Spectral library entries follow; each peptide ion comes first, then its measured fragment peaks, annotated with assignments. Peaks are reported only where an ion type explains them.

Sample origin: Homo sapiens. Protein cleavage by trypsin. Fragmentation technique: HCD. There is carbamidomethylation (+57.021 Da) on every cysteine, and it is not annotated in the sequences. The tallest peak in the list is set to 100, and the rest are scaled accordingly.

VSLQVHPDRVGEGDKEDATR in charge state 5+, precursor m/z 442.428
<pre>
[187.108, 5.15%] [b2]
[201.123, 11.66%] [int(SL)]
[237.134, 17.40%] [int(VH)]
[242.150, 7.21%] [int(LQ)]
[347.206, 16.92%] [y3]
[444.887, 5.15%] [y12+++]
[446.214, 5.47%] [y8++]
[462.230, 23.24%] [y4]
[515.582, 47.02%] [y14+++]
[561.268, 56.30%] [y15+++]
[588.774, 5.38%] [y11++]
[591.273, 17.30%] [y5]
[594.292, 18.31%] [y16+++]
[636.977, 20.50%] [y17+++]
[666.825, 6.83%] [y12++]
[719.364, 6.39%] [y6]
[763.861, 6.60%] [y14-H2O++]
[764.365, 8.72%] [y14-NH3++]
[772.868, 100.00%] [y14++]
[841.395, 13.34%] [y15++]
</pre>
How sure: firm, 99%